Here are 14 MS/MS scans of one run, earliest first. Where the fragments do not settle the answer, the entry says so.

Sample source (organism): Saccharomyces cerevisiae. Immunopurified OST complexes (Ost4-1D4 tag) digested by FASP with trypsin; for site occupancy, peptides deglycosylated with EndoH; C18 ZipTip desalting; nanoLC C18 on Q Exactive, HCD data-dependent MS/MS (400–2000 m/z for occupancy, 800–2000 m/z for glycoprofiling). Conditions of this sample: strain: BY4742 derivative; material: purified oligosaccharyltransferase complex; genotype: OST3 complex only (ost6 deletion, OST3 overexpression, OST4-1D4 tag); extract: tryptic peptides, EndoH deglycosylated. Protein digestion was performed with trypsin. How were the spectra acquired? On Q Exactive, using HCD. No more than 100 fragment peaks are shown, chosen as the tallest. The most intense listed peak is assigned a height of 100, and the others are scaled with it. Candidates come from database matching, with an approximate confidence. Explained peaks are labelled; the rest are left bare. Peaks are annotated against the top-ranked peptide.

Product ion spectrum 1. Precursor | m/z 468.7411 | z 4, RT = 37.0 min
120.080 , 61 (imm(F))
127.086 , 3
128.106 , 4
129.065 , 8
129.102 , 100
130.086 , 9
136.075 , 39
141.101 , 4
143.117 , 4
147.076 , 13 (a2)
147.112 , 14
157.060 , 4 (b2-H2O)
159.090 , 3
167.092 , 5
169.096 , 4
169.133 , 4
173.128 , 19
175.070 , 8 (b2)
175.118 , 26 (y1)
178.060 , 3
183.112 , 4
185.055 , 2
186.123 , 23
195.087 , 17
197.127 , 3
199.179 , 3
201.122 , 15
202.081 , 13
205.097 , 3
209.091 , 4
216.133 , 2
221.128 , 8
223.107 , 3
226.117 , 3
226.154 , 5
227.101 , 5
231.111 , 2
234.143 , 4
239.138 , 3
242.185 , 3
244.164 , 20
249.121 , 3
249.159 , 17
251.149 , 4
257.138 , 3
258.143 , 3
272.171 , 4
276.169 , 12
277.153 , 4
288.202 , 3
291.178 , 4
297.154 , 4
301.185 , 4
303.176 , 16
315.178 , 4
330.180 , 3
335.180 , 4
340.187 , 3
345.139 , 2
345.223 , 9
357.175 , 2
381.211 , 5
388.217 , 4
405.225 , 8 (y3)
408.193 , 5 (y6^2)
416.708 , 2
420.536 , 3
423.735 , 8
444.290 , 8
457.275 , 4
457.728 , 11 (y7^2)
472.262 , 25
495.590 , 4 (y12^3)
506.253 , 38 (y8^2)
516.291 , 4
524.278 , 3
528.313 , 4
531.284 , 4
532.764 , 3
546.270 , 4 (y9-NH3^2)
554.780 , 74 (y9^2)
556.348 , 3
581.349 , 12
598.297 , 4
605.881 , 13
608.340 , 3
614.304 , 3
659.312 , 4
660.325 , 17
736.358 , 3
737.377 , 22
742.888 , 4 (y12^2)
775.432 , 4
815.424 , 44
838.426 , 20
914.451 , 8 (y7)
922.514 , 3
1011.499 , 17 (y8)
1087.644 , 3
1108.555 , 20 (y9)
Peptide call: SSNVTFKPPVTH[Carbamidomethyl]DMVR
Conf.: 60%
Also possible: SSNVTFKPPVTHD[Carbamidomethyl]MVR (confidence 10%)
These differ only in where the modification sits.

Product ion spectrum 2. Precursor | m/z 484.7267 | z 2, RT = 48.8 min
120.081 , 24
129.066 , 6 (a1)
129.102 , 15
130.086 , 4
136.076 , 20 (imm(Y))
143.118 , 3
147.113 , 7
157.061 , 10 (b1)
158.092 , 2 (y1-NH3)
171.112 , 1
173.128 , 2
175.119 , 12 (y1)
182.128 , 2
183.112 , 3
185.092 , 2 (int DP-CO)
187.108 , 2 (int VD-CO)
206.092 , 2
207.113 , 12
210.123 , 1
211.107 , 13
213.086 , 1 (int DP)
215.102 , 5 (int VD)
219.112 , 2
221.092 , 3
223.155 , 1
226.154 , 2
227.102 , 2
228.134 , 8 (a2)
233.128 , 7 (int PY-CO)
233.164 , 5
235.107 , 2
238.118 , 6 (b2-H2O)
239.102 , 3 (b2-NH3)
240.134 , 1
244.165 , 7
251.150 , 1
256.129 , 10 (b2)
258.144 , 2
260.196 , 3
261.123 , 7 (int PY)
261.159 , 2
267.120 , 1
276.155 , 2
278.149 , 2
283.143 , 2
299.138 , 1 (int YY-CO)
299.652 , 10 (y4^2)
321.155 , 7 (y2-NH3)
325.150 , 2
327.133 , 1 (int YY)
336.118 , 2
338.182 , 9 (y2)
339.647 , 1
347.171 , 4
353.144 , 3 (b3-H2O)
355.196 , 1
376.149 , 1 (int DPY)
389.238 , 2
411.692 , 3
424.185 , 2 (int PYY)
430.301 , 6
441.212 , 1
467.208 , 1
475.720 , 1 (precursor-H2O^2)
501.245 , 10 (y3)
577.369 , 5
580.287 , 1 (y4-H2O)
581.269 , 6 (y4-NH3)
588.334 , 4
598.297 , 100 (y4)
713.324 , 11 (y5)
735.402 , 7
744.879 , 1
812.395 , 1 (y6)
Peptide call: [Formyl]-QVDPYYR
Conf.: 85%

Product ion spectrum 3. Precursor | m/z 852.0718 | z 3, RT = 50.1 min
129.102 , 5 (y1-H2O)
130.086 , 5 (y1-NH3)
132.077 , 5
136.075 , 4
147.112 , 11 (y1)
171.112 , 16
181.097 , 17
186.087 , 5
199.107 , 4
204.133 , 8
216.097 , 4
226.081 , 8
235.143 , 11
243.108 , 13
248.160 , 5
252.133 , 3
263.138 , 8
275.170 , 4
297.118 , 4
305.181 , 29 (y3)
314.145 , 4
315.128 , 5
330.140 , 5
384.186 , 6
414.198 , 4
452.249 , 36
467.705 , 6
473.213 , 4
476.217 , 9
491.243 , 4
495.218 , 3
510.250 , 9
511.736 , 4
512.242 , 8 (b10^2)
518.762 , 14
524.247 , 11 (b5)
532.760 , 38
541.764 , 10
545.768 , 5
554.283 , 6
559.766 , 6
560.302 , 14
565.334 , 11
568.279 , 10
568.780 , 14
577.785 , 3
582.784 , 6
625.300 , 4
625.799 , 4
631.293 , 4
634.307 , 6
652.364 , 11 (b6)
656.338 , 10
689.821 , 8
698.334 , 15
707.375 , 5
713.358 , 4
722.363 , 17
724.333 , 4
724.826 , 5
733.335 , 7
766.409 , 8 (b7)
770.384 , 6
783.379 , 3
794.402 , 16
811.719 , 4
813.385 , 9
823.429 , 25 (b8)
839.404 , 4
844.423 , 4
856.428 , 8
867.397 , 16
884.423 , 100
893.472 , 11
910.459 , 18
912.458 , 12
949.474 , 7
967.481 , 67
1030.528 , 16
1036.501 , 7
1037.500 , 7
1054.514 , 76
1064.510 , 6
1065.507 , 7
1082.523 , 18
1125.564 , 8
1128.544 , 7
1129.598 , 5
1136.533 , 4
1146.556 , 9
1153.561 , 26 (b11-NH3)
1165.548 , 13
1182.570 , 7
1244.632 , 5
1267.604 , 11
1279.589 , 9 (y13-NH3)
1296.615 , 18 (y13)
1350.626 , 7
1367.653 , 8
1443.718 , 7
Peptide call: KNSHGKNGAEFSSSNNSSQSTVASK selected as M+1
Conf.: 25%

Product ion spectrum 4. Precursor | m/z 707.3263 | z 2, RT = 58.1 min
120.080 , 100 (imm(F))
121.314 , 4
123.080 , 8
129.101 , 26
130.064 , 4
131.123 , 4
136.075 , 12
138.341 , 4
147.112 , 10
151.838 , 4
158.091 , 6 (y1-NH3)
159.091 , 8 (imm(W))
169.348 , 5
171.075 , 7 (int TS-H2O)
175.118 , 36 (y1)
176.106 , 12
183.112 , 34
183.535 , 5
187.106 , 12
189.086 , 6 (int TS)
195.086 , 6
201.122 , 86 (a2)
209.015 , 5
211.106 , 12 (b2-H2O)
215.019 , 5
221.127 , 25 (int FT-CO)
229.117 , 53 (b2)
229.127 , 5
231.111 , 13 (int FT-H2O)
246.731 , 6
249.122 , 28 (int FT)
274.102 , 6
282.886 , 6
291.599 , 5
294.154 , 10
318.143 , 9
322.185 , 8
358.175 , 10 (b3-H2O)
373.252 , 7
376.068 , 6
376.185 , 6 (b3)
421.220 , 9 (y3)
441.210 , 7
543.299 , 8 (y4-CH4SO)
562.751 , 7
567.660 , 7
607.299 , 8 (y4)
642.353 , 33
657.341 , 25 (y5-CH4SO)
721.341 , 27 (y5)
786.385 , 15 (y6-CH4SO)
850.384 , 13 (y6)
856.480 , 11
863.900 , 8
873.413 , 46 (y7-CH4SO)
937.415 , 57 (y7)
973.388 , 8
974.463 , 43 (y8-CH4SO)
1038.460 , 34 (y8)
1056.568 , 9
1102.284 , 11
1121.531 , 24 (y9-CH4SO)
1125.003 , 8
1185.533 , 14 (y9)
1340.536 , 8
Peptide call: EVFTSENWM[Oxidation]VR
Conf.: 99%

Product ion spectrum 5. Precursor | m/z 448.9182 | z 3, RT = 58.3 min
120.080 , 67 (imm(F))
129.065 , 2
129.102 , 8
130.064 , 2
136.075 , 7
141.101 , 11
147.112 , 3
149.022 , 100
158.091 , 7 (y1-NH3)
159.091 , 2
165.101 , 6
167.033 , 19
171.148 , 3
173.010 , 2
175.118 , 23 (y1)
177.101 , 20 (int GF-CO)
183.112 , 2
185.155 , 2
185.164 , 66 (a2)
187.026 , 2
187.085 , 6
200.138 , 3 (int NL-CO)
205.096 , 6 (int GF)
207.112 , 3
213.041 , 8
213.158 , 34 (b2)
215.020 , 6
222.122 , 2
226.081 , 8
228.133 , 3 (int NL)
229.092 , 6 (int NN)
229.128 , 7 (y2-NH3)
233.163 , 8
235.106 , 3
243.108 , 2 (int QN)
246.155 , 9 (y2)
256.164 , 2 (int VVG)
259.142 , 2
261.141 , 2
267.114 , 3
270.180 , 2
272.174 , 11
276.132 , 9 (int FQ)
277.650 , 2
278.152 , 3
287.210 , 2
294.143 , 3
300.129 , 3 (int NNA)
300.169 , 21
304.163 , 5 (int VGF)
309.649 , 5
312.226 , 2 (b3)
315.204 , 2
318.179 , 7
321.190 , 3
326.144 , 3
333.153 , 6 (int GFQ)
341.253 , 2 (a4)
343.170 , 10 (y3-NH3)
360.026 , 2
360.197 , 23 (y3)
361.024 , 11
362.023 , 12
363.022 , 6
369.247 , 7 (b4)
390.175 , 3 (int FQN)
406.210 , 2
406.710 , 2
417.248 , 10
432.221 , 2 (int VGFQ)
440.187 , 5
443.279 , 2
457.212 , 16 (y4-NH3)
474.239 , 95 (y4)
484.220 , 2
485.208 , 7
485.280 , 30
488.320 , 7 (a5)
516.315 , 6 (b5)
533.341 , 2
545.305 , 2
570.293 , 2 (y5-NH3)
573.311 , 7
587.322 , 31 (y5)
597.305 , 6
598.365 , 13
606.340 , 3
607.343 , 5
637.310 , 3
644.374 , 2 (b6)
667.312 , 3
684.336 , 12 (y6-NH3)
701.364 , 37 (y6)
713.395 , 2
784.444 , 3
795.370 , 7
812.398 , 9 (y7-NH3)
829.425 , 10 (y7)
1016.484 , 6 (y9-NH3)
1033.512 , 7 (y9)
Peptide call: LVVGFQNLNNAR
Conf.: 99%

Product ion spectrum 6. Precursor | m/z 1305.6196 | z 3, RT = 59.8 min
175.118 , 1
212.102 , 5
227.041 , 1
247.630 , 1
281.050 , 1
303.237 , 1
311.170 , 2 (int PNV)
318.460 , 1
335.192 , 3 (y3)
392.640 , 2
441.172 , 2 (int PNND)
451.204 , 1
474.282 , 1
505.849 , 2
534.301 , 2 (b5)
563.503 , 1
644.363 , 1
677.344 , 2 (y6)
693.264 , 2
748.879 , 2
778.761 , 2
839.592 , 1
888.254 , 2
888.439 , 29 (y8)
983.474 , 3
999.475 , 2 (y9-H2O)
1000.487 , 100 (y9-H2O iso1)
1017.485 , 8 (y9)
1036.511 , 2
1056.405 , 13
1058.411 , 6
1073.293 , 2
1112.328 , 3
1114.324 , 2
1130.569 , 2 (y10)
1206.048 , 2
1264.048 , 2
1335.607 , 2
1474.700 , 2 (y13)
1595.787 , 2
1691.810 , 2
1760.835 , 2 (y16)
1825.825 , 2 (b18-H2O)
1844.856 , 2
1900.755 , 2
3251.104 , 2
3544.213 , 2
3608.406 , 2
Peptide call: VSPHLLSSTSSN[Deamidated]GNTISC[Carbamidomethyl]PNVATNSQELEPNNDISTK selected as M+1
Conf.: 30%
Also possible: VSPHLLSSTSSNGNTISC[Carbamidomethyl]PN[Deamidated]VATNSQELEPNNDISTK selected as M+1 (confidence 15%); VSPHLLSSTSSNGN[Deamidated]TISC[Carbamidomethyl]PNVATNSQELEPNNDISTK selected as M+1 (confidence 5%)

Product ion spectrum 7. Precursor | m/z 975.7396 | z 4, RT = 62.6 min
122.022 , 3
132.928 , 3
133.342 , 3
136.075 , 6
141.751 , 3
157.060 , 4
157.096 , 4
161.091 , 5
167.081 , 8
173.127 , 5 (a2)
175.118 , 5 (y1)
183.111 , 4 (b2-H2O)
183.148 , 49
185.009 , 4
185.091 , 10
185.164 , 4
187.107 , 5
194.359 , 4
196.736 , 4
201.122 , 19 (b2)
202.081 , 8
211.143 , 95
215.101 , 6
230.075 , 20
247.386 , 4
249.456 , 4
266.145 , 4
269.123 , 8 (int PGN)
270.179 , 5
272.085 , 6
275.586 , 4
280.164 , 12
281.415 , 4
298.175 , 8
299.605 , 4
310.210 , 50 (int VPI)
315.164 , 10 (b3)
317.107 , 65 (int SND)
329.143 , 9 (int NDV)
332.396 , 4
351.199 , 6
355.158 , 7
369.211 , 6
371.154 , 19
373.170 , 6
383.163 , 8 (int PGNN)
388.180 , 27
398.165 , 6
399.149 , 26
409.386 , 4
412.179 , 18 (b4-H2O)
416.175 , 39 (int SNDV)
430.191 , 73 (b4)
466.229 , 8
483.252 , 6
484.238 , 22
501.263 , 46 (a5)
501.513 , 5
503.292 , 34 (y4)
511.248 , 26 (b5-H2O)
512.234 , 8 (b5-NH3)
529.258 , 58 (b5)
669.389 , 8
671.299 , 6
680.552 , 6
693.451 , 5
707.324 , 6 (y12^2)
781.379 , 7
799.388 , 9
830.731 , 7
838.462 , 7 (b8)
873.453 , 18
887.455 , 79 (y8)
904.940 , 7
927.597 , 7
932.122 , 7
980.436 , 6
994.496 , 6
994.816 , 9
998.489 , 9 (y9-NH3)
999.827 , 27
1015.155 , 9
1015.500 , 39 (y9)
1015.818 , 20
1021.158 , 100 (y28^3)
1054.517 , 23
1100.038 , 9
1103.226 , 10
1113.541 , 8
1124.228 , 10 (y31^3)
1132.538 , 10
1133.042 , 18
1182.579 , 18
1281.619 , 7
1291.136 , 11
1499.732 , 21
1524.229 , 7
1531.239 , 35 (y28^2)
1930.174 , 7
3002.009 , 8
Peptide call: LSNDVPIVPGNNTTLTPSHSNILTM[Oxidation]NHQPTADNITR selected as M+1
Conf.: 85%

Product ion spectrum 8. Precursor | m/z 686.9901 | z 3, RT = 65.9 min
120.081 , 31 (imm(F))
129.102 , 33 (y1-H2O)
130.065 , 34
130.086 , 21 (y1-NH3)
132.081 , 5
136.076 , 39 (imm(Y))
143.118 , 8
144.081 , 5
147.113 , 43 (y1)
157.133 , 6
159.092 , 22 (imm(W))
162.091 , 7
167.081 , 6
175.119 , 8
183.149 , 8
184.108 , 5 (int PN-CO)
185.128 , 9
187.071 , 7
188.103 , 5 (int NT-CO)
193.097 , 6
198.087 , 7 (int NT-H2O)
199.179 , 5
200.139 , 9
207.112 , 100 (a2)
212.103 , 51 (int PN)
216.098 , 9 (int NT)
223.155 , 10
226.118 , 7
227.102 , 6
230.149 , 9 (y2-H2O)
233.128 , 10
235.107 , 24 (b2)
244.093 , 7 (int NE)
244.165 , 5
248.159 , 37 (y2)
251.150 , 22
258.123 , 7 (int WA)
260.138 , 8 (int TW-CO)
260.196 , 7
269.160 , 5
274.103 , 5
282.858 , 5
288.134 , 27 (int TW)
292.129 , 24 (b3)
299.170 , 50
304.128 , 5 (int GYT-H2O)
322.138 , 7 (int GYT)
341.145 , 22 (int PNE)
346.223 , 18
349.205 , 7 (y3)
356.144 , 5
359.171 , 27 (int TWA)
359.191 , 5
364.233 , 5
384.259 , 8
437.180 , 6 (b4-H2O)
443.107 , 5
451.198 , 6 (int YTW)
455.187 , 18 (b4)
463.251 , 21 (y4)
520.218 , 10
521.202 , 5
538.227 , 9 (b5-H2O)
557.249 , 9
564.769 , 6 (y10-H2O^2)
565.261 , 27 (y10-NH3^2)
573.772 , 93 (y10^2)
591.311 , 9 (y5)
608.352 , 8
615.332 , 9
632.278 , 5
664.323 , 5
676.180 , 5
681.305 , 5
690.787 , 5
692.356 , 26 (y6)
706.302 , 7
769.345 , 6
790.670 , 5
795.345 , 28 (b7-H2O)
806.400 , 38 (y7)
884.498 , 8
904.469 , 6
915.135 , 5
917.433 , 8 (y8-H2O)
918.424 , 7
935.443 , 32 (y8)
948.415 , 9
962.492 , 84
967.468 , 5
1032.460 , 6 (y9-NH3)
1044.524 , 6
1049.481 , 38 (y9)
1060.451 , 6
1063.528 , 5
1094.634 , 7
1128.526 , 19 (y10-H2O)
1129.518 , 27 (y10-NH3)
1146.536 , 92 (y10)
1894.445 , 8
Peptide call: SFGYTWAVPNENTQNTTK selected as M+1
Conf.: 99%

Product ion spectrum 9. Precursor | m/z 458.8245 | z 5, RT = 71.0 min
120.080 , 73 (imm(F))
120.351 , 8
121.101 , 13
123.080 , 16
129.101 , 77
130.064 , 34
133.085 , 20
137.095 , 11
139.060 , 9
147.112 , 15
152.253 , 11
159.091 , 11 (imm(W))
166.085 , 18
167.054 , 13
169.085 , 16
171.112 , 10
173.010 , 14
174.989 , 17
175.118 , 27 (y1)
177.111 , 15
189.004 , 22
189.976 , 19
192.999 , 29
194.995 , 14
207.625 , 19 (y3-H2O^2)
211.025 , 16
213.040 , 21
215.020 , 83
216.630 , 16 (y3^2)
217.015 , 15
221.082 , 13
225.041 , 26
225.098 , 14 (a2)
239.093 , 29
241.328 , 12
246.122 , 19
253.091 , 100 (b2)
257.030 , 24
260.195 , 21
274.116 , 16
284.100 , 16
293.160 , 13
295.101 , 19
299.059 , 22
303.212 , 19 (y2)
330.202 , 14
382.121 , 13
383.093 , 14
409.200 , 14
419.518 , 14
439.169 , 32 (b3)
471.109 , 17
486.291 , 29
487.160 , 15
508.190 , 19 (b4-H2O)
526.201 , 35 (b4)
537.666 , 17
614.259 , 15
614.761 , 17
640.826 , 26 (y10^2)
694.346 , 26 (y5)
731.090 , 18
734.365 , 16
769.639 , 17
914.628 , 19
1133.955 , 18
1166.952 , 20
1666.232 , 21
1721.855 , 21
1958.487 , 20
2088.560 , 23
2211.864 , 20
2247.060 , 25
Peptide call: DHWSIPSWIDTEKFDEKR selected as M+1
Conf.: 90%

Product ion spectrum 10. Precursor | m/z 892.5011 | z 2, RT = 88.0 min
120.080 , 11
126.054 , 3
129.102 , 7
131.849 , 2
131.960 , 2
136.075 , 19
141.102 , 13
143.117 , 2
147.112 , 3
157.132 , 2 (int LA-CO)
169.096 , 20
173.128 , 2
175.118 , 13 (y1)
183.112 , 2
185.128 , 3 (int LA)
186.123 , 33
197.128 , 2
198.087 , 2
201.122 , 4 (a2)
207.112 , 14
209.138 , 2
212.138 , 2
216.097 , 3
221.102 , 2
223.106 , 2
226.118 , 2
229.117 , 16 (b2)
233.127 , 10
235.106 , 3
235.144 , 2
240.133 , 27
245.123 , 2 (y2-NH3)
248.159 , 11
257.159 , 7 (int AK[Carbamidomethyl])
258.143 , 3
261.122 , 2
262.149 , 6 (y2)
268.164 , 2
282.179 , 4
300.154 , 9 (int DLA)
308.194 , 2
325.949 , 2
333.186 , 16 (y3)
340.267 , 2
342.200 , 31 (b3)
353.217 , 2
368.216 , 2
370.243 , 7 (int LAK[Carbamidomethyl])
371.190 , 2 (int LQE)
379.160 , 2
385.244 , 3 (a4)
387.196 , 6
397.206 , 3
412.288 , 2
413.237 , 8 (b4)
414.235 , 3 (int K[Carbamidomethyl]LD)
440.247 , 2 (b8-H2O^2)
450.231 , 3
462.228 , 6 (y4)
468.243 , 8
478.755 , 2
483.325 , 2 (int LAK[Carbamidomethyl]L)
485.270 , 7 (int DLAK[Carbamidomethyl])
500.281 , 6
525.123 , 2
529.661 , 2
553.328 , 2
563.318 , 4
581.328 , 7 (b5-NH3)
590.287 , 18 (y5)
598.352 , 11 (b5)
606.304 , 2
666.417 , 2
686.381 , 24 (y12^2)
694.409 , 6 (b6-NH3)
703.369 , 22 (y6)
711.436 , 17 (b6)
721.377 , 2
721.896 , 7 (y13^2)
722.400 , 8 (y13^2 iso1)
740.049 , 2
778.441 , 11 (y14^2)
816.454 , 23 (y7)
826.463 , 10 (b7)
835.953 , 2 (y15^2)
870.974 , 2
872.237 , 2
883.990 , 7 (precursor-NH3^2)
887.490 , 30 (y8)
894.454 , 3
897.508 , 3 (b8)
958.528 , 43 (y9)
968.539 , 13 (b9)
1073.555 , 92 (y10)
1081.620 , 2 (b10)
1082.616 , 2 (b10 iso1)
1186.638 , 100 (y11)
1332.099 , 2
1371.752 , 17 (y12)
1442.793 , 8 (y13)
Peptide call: IDLAK[Carbamidomethyl]LDAALLQEASR
Conf.: 90%

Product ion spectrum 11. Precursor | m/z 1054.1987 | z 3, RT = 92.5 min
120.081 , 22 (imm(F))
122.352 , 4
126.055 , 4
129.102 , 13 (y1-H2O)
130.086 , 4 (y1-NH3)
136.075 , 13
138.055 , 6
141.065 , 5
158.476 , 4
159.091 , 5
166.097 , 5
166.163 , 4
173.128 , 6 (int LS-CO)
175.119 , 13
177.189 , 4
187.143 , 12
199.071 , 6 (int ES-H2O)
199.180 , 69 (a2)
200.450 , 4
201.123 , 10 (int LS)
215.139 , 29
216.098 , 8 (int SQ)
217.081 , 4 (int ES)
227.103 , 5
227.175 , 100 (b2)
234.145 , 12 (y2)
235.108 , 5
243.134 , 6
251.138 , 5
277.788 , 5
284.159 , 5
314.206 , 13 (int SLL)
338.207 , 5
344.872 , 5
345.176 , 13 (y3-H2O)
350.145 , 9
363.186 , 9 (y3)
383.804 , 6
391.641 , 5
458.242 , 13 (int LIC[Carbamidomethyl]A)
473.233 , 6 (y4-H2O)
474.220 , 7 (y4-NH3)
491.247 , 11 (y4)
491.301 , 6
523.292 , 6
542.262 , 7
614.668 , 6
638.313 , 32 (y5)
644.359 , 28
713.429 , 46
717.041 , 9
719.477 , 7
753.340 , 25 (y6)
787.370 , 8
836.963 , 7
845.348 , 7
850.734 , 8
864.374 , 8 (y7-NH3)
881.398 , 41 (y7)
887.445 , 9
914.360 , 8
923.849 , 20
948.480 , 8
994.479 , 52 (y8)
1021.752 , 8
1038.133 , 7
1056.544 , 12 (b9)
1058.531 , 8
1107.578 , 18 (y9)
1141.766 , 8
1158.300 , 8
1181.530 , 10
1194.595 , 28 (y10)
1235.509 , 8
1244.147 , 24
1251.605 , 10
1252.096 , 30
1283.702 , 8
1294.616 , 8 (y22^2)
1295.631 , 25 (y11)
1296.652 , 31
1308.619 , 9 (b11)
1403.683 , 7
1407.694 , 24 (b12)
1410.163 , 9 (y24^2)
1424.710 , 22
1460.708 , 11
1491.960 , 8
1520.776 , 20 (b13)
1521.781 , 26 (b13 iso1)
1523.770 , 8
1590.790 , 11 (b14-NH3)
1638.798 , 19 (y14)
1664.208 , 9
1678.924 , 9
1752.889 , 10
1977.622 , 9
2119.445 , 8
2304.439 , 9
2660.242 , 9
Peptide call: ILIC[Carbamidomethyl]AQEDLHDVLSQQTSLLQDFQESK selected as M+2
Conf.: 99%

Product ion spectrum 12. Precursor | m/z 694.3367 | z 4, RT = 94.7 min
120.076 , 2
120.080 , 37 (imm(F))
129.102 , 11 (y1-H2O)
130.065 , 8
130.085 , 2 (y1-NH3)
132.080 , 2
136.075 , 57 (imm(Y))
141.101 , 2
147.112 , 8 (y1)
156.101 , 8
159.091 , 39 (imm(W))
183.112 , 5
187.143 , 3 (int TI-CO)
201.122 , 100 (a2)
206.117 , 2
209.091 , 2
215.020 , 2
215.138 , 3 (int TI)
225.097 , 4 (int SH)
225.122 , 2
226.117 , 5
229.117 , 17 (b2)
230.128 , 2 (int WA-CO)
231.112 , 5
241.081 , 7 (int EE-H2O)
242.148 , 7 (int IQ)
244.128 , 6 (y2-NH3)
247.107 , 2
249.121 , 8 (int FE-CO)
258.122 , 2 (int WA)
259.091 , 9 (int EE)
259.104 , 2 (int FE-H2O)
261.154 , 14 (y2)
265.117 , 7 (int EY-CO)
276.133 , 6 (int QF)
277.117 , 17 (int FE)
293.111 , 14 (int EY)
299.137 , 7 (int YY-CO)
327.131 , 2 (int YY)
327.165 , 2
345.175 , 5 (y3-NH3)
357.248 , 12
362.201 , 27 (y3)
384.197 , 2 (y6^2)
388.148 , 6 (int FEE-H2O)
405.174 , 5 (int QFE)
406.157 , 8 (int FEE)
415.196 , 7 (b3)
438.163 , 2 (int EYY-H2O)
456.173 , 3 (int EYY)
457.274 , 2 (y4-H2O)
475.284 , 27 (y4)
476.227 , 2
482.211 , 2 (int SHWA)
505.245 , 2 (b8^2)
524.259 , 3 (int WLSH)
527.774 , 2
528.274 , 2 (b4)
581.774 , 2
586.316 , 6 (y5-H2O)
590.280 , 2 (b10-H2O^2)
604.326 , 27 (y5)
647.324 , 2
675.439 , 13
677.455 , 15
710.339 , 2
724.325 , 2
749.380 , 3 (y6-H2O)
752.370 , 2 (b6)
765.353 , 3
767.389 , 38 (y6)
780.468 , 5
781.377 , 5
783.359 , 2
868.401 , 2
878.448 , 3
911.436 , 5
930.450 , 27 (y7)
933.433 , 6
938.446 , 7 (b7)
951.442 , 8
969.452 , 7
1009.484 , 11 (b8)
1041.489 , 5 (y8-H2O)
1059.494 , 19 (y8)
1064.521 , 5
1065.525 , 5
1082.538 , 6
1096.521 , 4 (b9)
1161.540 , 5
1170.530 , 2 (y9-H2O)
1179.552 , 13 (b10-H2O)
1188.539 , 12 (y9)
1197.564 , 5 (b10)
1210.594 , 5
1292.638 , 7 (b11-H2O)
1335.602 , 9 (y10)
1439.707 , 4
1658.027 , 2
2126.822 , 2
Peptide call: DIWLSHWASTIQFEEYYELTNK selected as M+1
Conf.: 99%

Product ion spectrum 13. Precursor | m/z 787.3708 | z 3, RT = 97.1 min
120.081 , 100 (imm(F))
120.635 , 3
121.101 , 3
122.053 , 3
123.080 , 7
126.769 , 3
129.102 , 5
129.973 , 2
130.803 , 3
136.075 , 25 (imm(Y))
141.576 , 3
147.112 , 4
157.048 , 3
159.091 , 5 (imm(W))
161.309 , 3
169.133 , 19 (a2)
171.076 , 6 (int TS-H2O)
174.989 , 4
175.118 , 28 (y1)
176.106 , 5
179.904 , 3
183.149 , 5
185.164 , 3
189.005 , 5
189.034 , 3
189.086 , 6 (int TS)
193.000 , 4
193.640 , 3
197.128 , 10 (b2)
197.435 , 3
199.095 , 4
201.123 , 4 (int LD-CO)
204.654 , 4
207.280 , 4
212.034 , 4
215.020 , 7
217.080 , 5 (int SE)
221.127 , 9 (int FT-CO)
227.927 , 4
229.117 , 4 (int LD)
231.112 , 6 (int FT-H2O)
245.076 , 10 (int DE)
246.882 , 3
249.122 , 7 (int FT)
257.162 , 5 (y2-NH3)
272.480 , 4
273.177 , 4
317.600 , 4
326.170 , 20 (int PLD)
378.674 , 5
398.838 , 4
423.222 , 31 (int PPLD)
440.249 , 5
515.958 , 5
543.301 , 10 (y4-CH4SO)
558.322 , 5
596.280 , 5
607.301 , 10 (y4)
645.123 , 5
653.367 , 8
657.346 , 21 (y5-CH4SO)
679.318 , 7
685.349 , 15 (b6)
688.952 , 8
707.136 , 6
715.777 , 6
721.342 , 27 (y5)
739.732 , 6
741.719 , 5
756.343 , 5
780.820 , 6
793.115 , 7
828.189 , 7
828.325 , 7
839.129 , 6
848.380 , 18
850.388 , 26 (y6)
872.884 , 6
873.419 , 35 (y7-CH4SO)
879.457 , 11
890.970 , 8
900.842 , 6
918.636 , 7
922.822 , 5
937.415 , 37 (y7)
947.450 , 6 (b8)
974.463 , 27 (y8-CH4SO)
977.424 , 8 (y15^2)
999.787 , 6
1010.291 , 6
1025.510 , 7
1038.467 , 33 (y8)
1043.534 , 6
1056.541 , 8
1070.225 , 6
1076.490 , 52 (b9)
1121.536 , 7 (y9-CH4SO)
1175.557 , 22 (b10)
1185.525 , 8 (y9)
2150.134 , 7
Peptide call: VPPLDYFDEVFTSENWM[Oxidation]VR
Conf.: 98%

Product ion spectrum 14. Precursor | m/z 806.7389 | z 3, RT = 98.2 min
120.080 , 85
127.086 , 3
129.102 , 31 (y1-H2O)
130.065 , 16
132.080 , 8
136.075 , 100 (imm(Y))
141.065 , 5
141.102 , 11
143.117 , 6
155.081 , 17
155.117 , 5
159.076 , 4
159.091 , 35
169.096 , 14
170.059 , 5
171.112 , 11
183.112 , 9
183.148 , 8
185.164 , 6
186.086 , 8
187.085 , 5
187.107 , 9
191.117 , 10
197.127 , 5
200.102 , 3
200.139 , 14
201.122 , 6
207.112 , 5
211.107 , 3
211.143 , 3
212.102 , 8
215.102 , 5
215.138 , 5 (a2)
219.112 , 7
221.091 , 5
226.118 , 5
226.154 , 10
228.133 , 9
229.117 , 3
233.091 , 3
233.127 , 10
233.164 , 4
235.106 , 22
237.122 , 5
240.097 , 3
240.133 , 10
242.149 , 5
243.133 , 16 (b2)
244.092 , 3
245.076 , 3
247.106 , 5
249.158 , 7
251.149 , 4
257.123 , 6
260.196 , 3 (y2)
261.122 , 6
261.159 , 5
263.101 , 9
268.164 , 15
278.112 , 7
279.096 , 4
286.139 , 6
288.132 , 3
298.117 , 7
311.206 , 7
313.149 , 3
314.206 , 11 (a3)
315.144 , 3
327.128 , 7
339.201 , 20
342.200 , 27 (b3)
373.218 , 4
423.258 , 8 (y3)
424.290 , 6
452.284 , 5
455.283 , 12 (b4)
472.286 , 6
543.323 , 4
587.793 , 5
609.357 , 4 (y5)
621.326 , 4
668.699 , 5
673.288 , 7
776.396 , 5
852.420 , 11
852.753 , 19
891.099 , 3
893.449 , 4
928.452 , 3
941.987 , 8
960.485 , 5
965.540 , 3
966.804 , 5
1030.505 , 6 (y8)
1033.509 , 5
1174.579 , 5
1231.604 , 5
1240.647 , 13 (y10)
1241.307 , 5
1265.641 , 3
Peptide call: [Formyl]-TLVLYDQSTEPLEEYSVYLK
Conf.: 35%